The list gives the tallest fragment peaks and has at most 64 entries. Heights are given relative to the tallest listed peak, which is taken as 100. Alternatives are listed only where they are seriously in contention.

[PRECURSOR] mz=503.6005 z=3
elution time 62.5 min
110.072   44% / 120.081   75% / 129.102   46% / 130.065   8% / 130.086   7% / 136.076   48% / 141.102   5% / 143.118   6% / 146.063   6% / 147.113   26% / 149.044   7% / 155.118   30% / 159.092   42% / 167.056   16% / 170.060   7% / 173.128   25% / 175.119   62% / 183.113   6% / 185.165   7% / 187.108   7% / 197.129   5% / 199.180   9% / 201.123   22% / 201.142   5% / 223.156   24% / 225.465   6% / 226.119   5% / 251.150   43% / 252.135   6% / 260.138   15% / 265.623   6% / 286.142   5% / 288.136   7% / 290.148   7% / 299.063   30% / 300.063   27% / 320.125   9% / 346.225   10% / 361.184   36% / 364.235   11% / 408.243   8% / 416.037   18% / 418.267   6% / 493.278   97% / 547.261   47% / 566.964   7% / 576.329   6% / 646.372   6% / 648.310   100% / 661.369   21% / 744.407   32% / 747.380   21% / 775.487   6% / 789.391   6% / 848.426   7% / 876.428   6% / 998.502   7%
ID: HLLEPATVTWADR (prob. 99%)
Formula: C68H105N19O20; Error: +0.9 ppm; Share of listed intensity explained: 59%; Cleavages seen: 10 of 12; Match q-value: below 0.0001; Species: Solanum lycopersicum; Residues the ladder does not order: H1-L2, P5-A6
Peak labels:
- 110.072: immonium H
- 159.092: immonium W
- 173.128: internal TV-CO
- 175.119: y1
- 183.113: internal TV-H2O
- 201.123: internal TV
- 223.156: a2
- 251.150: b2
- 260.138: internal TW-CO
- 265.623: y4-NH3++
- 288.136: internal TW
- 290.148: y2
- 346.225: b3-H2O
- 361.184: y3
- 364.235: b3
- 493.278: b4
- 547.261: y4
- 648.310: y5
- 661.369: b6
- 744.407: b7-H2O
- 747.380: y6
- 848.426: y7
- 998.502: y9-H2O

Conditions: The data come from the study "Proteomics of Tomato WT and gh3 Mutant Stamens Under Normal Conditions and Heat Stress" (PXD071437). The biological source of the sample is Solanum lycopersicum. Sample conditions: strain: Micro-Tom; material: stamens from 10 mm floral buds. Digested with trypsin. Tandem mass spectra were obtained on Q Exactive.